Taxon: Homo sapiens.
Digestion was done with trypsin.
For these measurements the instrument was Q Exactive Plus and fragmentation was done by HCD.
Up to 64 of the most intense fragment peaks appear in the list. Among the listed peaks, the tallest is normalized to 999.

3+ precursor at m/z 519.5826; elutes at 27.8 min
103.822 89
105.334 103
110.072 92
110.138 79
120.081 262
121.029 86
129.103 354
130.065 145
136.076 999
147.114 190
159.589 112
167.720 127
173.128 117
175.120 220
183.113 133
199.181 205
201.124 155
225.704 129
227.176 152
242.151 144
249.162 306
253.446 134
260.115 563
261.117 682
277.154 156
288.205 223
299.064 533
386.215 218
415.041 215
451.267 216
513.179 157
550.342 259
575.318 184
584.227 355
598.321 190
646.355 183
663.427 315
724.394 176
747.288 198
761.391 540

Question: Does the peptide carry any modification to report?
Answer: Yes, this peptide has carbamidomethylation on C2 and oxidation on M7.

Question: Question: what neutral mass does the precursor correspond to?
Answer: First m/z − 1.00728, then × 3: 1555.726 Da.

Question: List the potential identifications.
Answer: HC(+57.02)TNAYM(+15.99)LVYIR (high, 99%)

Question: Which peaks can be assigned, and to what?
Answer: y1 175.12 | y2 288.21 | y3 451.27 | y4 550.34 | y5 663.43 | b4 513.18 | b5 584.23 | b6 747.29 | imm. H 110.07 | imm. Y 136.08

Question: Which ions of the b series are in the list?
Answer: b4, b5 and b6.

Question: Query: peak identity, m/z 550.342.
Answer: The identity of the m/z 550.342 peak is y4: the last 4 residues (VYIR), charge 1+.

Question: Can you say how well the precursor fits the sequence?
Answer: The theoretical m/z is 519.5831, which gives an error of -1.0 ppm.

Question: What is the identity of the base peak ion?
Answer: The signal at m/z 136.076 is annotated imm. Y: the immonium ion of tyrosine.